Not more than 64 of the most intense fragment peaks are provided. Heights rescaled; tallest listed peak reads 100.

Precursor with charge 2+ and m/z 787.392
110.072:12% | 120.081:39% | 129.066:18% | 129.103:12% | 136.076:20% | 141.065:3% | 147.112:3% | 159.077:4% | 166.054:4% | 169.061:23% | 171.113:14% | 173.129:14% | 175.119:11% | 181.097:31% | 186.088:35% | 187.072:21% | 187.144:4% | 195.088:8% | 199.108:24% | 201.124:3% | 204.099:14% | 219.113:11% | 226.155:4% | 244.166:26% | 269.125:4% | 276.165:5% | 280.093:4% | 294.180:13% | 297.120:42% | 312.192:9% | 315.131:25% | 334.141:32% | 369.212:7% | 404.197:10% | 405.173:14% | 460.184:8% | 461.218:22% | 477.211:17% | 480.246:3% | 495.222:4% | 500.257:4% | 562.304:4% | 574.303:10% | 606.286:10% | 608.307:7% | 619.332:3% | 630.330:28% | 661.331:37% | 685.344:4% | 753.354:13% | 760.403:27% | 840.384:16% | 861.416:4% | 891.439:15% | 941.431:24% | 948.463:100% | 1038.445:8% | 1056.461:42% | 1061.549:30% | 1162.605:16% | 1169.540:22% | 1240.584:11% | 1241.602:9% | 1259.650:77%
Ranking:
  EGQPTIGMVSLGC(+57.02)PK (0.99)
Mods: carbamidomethylation on C13
Formula: C66H112N18O22S2
Matched intensity: 64%
Measured neutral mass: 1572.769 Da
Fragment matches:
110.072:12% ? | 120.081:39% ? | 129.066:18% ? | 129.103:12% y1-H2O | 136.076:20% ? | 141.065:3% ? | 147.112:3% y1 | 159.077:4% a2 | 166.054:4% ? | 169.061:23% b2-H2O | 171.113:14% IG internal | 173.129:14% SL-CO internal | 175.119:11% ? | 181.097:31% PT-H2O internal | 186.088:35% GQ internal | 187.072:21% b2 | 187.144:4% ? | 195.088:8% ? | 199.108:24% PT internal | 201.124:3% SL internal | 204.099:14% ? | 219.113:11% ? | 226.155:4% y2-H2O | 244.166:26% y2 | 269.125:4% ? | 276.165:5% ? | 280.093:4% ? | 294.180:13% PTI-H2O internal | 297.120:42% b3-H2O | 312.192:9% PTI internal | 315.131:25% b3 | 334.141:32% ? | 369.212:7% PTIG internal | 404.197:10% y3 | 405.173:14% ? | 460.184:8% ? | 461.218:22% y4 | 477.211:17% ? | 480.246:3% ? | 495.222:4% b5-H2O | 500.257:4% PTIGM internal | 562.304:4% ? | 574.303:10% y5 | 606.286:10% ? | 608.307:7% b6-H2O | 619.332:3% ? | 630.330:28% y12++ | 661.331:37% y6 | 685.344:4% ? | 753.354:13% ? | 760.403:27% y7 | 840.384:16% ? | 861.416:4% ? | 891.439:15% y8 | 941.431:24% ? | 948.463:100% y9 | 1038.445:8% ? | 1056.461:42% ? | 1061.549:30% y10 | 1162.605:16% y11 | 1169.540:22% ? | 1240.584:11% ? | 1241.602:9% ? | 1259.650:77% y12

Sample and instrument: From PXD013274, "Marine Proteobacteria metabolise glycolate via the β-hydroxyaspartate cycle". Origin (species): Paracoccus denitrificans PD1222. Experimental condition: strain: PD1222; material: cells; time: mid-exponential phase; extract: SDS lysate, tryptic peptides (SP3). For digestion, trypsin was used. MS instrument: Q Exactive.